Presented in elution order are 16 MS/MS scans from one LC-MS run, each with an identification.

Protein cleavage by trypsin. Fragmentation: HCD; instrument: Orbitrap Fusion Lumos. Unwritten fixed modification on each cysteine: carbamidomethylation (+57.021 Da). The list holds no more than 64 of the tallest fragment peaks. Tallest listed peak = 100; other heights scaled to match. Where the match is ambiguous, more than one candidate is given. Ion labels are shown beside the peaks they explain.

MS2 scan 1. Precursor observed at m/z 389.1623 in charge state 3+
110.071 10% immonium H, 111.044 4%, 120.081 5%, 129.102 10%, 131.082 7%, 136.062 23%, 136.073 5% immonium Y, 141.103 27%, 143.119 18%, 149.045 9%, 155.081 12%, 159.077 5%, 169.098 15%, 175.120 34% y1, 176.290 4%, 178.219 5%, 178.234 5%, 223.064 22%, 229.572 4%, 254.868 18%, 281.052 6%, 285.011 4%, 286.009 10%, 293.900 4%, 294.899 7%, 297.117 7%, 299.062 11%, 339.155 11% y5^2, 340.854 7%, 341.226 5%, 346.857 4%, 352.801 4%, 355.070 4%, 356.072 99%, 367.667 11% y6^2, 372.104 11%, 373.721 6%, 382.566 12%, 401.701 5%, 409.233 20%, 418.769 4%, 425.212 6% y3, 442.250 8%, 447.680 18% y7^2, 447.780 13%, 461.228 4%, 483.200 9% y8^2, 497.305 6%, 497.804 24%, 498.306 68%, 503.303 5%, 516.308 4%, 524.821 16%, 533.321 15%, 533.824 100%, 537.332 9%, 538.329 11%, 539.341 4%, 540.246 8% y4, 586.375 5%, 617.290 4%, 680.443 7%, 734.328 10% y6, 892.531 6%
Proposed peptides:
  EAACGHDSYR (fairly high)
Modified residues: only the fixed ones; Calculated monoisotopic mass: 1164.4618 Da; Mass error: +2.8 ppm

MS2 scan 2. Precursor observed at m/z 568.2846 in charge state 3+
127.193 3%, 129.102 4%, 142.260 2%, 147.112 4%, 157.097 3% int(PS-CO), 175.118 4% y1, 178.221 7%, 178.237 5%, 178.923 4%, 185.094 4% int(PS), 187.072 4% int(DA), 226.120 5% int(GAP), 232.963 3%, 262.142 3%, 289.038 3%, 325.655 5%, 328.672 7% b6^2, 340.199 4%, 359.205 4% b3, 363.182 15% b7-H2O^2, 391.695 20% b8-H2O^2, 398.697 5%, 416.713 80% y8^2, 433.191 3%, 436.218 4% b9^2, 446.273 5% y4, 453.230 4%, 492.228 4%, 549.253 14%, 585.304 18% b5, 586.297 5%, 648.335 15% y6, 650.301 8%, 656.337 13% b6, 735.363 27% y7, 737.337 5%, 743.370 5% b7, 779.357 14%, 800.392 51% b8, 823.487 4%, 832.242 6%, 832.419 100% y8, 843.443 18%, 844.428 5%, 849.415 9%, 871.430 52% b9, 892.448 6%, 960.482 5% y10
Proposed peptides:
  RTTPEASGAPSSDAISR (high)
Modified residues: none; Calculated monoisotopic mass: 1701.8282 Da; Mass error: +2.2 ppm

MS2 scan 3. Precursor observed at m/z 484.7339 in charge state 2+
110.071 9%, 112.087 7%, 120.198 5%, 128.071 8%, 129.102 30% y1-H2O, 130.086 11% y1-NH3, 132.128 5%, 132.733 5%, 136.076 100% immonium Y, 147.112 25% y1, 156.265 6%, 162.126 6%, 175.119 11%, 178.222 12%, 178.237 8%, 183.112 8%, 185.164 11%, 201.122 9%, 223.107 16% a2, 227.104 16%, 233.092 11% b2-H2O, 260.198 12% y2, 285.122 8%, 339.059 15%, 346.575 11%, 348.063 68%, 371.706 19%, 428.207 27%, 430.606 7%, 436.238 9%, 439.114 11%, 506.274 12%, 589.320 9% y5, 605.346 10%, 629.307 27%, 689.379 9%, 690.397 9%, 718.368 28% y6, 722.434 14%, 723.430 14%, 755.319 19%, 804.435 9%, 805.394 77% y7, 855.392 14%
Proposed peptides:
  YSEEAELK (high)
Modified residues: none; Calculated monoisotopic mass: 967.4498 Da; Mass error: +3.5 ppm

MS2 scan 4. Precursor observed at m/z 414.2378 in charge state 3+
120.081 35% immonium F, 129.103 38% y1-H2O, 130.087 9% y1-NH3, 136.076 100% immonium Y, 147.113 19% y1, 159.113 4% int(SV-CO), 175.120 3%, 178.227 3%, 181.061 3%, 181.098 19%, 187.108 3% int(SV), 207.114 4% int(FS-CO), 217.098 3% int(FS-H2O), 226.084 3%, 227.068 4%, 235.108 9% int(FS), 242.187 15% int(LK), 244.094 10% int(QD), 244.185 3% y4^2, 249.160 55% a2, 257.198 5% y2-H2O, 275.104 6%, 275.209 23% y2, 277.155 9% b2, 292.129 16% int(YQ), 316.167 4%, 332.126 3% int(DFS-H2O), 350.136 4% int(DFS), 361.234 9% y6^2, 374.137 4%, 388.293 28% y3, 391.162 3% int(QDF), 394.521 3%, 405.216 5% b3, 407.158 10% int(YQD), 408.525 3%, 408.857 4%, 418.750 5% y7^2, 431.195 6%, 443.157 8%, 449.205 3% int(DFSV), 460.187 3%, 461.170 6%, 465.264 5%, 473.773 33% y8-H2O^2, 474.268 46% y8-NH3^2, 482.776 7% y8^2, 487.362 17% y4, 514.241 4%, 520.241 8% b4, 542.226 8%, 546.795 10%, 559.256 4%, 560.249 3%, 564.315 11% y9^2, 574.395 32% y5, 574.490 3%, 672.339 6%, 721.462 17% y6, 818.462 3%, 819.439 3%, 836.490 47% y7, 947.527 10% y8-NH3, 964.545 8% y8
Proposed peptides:
  LYQDFSVLKK (high)
Modified residues: none; Calculated monoisotopic mass: 1239.6863 Da; Mass error: +4.2 ppm

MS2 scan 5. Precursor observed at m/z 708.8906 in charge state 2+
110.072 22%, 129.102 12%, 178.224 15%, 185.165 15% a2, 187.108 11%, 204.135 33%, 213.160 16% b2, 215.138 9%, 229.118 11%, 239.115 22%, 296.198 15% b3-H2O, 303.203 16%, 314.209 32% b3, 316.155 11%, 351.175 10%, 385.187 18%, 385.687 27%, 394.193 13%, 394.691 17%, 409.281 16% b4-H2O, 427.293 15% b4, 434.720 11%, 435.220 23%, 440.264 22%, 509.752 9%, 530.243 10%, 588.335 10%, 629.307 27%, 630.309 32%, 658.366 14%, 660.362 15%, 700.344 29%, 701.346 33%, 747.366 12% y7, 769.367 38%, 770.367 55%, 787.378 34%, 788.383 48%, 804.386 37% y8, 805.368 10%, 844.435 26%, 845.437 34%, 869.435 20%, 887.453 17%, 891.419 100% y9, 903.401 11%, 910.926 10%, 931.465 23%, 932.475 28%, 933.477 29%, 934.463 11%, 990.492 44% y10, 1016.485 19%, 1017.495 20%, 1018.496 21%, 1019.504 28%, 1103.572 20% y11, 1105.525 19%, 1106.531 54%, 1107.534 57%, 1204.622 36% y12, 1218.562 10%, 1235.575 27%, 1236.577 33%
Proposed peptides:
  IVTLVSGSAAEVDR (fairly high)
Modified residues: none; Calculated monoisotopic mass: 1415.7620 Da; Mass error: +3.3 ppm
Another precursor seems to contribute: HTFSGVASVESSSGEAFHVGK [z=3] - y2 204.14, b2 239.12, y3 303.20, y4 440.26, b6 629.31, y6 658.37, b7 700.34, b8 787.38, y8 844.44, y9 931.47, y10 1018.50, y11 1105.53

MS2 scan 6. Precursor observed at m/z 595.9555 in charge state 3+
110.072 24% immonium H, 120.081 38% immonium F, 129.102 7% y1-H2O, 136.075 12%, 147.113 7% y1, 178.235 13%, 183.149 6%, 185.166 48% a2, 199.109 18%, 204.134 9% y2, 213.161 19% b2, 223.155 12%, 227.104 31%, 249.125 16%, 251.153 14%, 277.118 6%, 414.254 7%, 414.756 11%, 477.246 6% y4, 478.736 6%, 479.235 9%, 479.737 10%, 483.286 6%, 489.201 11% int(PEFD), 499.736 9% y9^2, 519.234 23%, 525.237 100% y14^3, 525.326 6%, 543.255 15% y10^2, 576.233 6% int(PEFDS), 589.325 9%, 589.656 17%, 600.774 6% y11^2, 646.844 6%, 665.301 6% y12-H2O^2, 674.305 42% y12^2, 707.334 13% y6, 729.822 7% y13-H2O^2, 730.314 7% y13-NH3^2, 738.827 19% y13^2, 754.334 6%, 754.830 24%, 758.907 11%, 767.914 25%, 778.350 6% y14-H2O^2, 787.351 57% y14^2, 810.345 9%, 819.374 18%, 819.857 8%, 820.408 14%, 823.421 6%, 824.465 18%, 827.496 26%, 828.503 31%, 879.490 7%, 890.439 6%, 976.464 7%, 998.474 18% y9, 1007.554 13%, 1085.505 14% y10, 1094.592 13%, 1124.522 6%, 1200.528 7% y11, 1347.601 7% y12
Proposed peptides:
  VLPEFDSPGHTESWGK (high)
Modified residues: none; Calculated monoisotopic mass: 1784.8370 Da; Mass error: +4.3 ppm

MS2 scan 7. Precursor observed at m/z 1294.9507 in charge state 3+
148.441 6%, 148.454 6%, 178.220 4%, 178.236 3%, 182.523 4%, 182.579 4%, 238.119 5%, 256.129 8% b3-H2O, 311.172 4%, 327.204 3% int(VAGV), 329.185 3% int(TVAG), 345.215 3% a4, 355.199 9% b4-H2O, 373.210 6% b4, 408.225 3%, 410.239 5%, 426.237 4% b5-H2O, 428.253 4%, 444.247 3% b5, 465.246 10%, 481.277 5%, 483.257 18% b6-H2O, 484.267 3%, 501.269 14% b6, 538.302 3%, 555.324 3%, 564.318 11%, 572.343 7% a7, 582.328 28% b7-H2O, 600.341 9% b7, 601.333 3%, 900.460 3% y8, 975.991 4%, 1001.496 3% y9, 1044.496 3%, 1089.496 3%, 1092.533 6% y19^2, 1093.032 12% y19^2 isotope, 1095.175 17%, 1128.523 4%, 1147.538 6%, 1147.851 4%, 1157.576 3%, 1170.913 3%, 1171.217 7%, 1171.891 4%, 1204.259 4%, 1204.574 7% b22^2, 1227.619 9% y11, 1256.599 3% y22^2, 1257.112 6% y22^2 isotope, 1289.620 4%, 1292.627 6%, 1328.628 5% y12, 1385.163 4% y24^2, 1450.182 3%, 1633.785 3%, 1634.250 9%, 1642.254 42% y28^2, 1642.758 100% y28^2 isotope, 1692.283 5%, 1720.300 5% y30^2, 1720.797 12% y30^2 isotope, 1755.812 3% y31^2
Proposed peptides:
  ATTVAGVPCQEWAAQEPHHHSIFTPETNPQSGLER (fairly high)
Modified residues: only the fixed ones; Calculated monoisotopic mass: 3881.8180 Da; Mass error: +3.2 ppm

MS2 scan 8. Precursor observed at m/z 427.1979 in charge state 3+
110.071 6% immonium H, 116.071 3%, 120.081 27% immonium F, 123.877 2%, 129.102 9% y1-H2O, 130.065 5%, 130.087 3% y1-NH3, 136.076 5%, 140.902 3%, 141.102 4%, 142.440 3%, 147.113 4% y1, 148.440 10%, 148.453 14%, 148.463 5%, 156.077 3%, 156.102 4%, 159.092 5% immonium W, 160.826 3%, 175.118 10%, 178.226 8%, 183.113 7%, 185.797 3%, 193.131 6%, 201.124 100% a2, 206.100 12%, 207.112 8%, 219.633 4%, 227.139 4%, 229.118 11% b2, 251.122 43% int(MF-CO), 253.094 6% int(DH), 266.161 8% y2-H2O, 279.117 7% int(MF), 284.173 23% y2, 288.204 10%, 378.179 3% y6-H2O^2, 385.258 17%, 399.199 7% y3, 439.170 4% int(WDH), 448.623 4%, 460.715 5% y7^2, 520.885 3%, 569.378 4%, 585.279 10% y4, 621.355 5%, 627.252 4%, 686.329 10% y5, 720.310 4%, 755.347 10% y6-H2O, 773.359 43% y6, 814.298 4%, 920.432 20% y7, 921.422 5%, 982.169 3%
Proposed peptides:
  DLMFSTWDHK (high)
Modified residues: none; Calculated monoisotopic mass: 1278.5703 Da; Mass error: +1.2 ppm

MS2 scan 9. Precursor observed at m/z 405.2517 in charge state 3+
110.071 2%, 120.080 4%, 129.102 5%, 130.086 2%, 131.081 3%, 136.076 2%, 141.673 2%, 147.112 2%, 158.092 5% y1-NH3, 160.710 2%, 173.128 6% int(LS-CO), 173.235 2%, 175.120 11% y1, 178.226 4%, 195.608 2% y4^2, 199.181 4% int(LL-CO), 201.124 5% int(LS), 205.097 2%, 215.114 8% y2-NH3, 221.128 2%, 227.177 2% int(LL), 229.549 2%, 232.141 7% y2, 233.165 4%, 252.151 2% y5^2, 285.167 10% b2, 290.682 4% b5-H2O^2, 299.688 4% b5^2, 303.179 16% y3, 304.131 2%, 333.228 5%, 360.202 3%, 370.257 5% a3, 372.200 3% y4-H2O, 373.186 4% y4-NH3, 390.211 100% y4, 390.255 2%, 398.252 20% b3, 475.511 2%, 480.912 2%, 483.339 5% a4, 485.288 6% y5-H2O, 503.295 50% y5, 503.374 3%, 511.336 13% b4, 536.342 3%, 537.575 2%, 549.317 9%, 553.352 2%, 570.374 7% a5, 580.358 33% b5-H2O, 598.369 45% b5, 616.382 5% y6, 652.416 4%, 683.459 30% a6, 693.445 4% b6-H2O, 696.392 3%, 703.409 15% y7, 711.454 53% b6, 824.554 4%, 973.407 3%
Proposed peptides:
  RQLLSLLSAGR (high)
Modified residues: none; Calculated monoisotopic mass: 1212.7303 Da; Mass error: +2.5 ppm

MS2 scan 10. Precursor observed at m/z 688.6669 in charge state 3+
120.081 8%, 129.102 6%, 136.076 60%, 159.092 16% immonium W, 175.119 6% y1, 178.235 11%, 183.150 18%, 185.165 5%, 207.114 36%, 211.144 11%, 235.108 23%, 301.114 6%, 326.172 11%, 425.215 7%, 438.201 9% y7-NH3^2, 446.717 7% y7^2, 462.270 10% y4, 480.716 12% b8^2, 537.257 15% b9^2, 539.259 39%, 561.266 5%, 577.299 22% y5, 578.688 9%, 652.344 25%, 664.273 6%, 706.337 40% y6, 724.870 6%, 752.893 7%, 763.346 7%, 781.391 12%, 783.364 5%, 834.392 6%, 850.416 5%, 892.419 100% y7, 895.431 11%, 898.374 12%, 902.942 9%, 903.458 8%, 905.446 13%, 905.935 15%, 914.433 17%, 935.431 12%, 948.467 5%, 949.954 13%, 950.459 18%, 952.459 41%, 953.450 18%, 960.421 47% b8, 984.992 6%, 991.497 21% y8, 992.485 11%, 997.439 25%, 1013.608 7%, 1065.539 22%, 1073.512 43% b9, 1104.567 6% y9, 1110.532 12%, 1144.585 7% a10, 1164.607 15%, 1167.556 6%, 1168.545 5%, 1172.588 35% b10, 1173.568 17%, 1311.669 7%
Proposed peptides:
  TNRLDCAELVWEDSVTR (fairly high)
Modified residues: only the fixed ones; Calculated monoisotopic mass: 2062.9742 Da; Mass error: +2.3 ppm
Another precursor seems to contribute: YAEYSHFVLGNELNSYR [z=3] - b2 235.11, y3 425.22, y4 539.26, y5 652.34, y6 781.39, y7 895.43, b7 898.37, y8 952.46, y9 1065.54, b9 1110.53, y10 1164.61, b10 1167.56, y11 1311.67

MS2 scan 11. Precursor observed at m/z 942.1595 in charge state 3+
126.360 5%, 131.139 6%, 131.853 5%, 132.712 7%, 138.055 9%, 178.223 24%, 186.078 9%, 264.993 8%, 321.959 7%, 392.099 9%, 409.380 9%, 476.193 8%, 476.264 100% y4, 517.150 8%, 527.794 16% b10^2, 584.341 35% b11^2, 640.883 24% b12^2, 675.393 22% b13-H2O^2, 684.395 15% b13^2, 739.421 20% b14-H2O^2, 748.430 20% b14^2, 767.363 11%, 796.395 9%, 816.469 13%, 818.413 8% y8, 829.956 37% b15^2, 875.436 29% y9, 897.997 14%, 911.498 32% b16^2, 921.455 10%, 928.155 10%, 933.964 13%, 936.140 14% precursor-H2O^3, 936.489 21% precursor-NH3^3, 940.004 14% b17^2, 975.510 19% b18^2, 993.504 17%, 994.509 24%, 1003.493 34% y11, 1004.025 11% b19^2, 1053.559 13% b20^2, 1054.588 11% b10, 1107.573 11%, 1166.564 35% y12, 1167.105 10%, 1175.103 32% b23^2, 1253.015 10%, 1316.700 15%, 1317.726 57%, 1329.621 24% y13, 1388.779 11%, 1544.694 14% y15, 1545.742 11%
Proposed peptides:
  TPAPRPPLSHLLSQYYGAGVAGDPGFR (fairly high)
Modified residues: none; Calculated monoisotopic mass: 2823.4456 Da; Mass error: +3.9 ppm

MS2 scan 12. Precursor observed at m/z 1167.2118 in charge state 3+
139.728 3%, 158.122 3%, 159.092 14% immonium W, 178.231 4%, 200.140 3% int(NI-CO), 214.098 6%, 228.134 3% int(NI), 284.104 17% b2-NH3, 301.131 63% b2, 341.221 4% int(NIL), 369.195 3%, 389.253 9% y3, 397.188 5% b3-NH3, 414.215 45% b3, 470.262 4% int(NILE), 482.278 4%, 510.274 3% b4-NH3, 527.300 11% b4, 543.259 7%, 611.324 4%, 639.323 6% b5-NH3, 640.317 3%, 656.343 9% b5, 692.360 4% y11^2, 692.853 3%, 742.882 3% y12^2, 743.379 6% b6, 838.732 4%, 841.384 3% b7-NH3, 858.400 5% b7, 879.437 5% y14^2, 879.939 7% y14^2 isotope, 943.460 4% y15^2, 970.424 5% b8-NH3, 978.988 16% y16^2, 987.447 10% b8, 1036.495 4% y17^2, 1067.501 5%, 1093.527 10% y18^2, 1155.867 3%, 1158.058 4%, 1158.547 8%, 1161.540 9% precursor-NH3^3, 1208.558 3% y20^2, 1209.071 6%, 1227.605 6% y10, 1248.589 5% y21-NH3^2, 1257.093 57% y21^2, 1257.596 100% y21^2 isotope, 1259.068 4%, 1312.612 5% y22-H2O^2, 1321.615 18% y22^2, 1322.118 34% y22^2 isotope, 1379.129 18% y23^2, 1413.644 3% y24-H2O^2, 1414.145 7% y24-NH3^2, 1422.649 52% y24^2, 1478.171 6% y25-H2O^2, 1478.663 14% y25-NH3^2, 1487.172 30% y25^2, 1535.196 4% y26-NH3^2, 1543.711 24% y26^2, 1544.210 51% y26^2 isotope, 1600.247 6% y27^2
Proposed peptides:
  WNILESDEPTENDAQCLTRPYYSNVDITR (high)
Modified residues: only the fixed ones; Calculated monoisotopic mass: 3498.5998 Da; Mass error: +3.9 ppm

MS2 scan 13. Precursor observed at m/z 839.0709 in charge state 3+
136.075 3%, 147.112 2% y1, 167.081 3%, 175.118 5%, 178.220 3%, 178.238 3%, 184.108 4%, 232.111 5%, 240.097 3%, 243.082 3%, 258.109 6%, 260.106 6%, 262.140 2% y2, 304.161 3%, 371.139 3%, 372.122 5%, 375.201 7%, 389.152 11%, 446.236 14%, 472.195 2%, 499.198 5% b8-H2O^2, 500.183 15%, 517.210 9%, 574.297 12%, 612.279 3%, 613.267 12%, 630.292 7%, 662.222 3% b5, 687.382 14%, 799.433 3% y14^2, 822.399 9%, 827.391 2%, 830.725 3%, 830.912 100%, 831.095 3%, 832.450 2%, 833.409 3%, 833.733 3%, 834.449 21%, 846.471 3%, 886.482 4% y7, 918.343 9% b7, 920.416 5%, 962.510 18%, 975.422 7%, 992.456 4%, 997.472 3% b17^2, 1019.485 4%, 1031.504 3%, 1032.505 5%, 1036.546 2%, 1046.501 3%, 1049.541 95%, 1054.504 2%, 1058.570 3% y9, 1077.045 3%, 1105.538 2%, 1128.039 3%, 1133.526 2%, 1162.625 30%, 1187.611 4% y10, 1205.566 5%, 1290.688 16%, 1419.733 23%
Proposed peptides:
  RCDDDQQPSILETAHQVLFDK (fairly high)
Modified residues: only the fixed ones; Calculated monoisotopic mass: 2514.1809 Da; Mass error: +4.0 ppm
Another precursor seems to contribute: QMEQISQFLQAAER [z=2] - y1 175.12, b2 260.11, y2 304.16, y3 375.20, b3 389.15, y4 446.24, b4 517.21, y5 574.30, b5 630.29, y6 687.38, y7 834.45, y8 962.51, b8 992.46, y9 1049.54, b9 1105.54, y10 1162.63, y11 1290.69, y12 1419.73

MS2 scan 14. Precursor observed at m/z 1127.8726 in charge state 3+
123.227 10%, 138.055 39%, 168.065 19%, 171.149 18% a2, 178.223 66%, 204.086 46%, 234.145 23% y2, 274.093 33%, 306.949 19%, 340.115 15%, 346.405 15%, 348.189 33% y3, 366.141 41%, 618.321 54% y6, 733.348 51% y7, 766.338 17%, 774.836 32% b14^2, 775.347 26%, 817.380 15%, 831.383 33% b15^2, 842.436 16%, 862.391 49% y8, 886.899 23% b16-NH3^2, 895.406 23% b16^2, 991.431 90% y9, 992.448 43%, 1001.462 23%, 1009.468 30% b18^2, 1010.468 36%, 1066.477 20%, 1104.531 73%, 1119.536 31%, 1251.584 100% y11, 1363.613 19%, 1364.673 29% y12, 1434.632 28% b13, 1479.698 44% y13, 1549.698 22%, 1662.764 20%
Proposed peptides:
  VVTNYFSAHDNDANLQLDIFLEEDGNVNSK (high)
Modified residues: none; Calculated monoisotopic mass: 3380.5797 Da; Mass error: +4.8 ppm

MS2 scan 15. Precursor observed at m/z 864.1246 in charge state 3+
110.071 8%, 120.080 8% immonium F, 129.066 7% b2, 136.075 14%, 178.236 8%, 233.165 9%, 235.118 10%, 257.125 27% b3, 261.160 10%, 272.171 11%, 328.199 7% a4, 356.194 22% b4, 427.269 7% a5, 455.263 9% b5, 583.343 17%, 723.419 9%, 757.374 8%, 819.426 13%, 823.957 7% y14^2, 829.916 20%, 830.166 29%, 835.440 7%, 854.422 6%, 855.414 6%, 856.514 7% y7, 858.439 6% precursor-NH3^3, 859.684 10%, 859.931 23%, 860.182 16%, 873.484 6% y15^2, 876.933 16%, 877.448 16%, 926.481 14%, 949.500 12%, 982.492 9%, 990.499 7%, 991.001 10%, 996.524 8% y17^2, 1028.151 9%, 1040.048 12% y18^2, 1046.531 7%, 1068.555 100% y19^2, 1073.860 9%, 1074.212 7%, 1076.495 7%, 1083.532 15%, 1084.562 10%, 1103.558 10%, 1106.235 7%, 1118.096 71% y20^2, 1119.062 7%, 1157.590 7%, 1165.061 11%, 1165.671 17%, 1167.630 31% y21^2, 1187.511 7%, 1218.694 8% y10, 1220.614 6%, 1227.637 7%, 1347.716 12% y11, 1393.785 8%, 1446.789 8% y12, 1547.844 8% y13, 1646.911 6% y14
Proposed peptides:
  GAQVVGSDMVVTVEFTNPLKETLR (high)
Modified residues: none; Calculated monoisotopic mass: 2589.3472 Da; Mass error: +1.8 ppm

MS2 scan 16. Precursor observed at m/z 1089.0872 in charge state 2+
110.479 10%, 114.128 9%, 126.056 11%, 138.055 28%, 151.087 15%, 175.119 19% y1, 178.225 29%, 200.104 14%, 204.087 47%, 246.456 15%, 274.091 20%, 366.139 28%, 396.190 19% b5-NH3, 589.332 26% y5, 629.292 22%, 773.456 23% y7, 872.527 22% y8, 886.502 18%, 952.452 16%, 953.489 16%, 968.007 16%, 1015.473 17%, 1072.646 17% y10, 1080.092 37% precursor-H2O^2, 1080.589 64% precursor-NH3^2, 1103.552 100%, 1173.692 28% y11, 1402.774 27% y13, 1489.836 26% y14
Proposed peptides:
  QLGGGFQSTQTTVVAIEALTR (fairly high)
Modified residues: none; Calculated monoisotopic mass: 2176.1488 Da; Mass error: +5.1 ppm